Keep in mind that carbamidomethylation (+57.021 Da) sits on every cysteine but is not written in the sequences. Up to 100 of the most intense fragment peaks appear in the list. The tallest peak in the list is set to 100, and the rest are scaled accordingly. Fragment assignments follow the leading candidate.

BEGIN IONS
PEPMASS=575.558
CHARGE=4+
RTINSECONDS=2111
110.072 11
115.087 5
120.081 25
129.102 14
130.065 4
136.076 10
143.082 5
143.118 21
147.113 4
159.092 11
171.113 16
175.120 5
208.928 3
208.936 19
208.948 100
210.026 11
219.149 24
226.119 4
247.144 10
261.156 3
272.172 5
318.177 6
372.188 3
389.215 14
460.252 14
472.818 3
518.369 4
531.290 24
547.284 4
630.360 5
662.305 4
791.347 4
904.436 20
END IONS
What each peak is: y(1) = 147.11; y(2) = 261.16; y(3) = 318.18; y(4) = 389.22; y(5) = 460.25; y(6) = 531.29; y(7) = 630.36; y(23) 4+ = 547.28; y(1)-H2O = 129.10; y(4)-NH3 = 372.19; imm(H) = 110.07
Assignment: LPAPHEKPLSDEAAAAAVAAAGNK (prob. 0.90)
Modifications: none; Theoretical neutral mass: 2298.1968 Da; Bond coverage: 8 of 23; Neutral mass: 2298.203 Da

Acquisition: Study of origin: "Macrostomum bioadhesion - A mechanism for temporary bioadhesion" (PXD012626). The biological source of the sample is Macrostomum lignano. Sample conditions: strain: DV1; material: tail tissue; extract: deglycosylated. Protease used: trypsin. Measured on Q Exactive (HCD).